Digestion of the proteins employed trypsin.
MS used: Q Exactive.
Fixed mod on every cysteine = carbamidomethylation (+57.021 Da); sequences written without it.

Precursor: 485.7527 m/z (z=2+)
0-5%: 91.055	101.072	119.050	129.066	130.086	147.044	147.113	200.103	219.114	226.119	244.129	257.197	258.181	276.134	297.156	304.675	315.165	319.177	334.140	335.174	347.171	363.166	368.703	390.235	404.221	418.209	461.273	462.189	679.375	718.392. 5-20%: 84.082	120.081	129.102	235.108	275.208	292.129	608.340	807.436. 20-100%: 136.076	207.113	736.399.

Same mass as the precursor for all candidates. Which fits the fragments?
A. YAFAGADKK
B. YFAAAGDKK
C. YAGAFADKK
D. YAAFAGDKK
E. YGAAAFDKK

C, YAGAFADKK. Match counts for b and y ions: 9 for A, 5 for B, 14 for C, 8 for D and 10 for E.

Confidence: high
Peaks accounted for: 84.082: immonium K-NH3, 101.072: internal AG-CO, 120.081: immonium F, 129.066: internal AG, 129.102: y1-H2O, 130.086: y1-NH3, 136.076: immonium Y, 147.113: y1, 200.103: internal AGA, 207.113: a2, 219.114: internal AF, 235.108: b2, 244.129: internal DK, 257.197: y2-H2O, 258.181: y2-NH3, 275.208: y2, 276.134: internal GAF, 292.129: b3, 304.675: y5^2, 315.165: internal ADK, 334.140: internal FAD, 335.174: a4, 347.171: internal AGAF, 363.166: b4, 368.703: y7^2, 390.235: y3, 404.221: y8^2, 461.273: y4, 608.340: y5, 679.375: y6, 718.392: y7-H2O, 736.399: y7, 807.436: y8